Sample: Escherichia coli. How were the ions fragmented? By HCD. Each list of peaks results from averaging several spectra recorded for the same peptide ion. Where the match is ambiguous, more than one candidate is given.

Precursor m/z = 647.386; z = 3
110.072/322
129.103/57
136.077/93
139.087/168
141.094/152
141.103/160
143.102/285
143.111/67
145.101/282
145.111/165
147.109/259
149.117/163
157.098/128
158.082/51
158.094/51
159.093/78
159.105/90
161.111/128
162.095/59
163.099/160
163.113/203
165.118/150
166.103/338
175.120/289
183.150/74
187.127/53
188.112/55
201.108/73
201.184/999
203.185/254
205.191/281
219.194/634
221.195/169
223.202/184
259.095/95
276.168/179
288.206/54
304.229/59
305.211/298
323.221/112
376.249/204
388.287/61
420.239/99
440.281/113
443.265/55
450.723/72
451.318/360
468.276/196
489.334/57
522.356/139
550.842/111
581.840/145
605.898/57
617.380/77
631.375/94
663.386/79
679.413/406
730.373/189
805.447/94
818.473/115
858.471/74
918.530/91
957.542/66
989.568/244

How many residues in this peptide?
8 residues.

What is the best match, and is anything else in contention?
* [+304.2054]-YFDK[+304.2054]VPMK[+304.2054] 99%

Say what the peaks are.
136.077: Imm-Y
305.211: tag ion
440.281: a1
451.318: y1
468.276: b1
581.840: b4(2+)
605.898: y5(2+)
631.375: b5(2+)
679.413: y3
730.373: b3

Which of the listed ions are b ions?
b1, b3, b4 and b5.

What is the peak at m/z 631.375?
That peak, m/z 631.375, is b5(2+): the first 5 residues (YFDKV), charge 2+.

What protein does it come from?
2,3,4,5-tetrahydropyridine-2,6-dicarboxylate N-succinyltransferase (dapD, P0A9D8), residues 82 to 89.

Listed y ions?
y1, y3 and y5.